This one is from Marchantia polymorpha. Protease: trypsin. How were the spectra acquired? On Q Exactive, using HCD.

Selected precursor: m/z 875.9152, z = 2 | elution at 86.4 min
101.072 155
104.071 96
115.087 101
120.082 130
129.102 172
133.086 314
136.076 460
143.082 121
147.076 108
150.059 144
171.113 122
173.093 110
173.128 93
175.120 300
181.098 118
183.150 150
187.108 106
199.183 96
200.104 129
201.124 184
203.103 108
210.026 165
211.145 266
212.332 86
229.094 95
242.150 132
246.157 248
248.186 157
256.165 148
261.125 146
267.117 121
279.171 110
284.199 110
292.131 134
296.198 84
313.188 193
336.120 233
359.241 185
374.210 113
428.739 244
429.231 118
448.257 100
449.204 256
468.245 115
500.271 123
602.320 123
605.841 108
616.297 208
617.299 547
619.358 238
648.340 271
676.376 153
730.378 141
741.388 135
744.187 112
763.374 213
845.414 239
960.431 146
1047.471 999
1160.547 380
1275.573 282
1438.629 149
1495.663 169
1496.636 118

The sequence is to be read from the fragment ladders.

Neutral mass 1749.816 Da (precursor m/z 875.9152, 2+).

y-ion ladder, read starting at the C-terminus, from H2O plus a proton (19.018):
y1 175.120: +156.102 = R
y2 246.157: +71.037 = A
y3 359.241: +113.084 = L/I
y5 602.320: +243.079 = possibly D + Q, or E + N (order not shown)
y6 730.378: +128.058 = Q
y7 845.414: +115.036 = D
y8 960.431: +115.017 = D
y9 1047.471: +87.040 = S
y10 1160.547: +113.076 = L/I
y11 1275.573: +115.026 = D
y12 1438.629: +163.056 = Y
y13 1495.663: +57.034 = G
MH+ - last y ion: 255.16 = possibly R + V (order not shown)

The b ions, taken from the N-terminus, build up from a proton (1.007):
b2 143.082: +142.075 = maybe A + A
b3 256.165: +113.083 = L/I
b4 313.188: +57.023 = G

What the steps support is [gap 142.075]LGYDLSDDQ[gap 243.079]LAR; they leave the rest open. L is written for L/I.

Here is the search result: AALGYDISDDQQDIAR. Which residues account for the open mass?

Gap 142.075 -> AA (142.074)
Gap 243.079 -> QD (243.086)
The peptide's calculated mass is 1749.817 Da.

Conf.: 99%
Ion assignments:
y9	1047.471
imm Y	136.076
y10	1160.547
y1	175.120
y11	1275.573
internal-LGYD	449.204
y2	246.157
y7	845.414
internal-GYD	336.120
b4	313.188
y3	359.241
y13	1495.663
imm Q	101.072
y12	1438.629
b3	256.165
y8	960.431
y6	730.378
internal-ALG	242.150
y5	602.320
b2	143.082
a2	115.087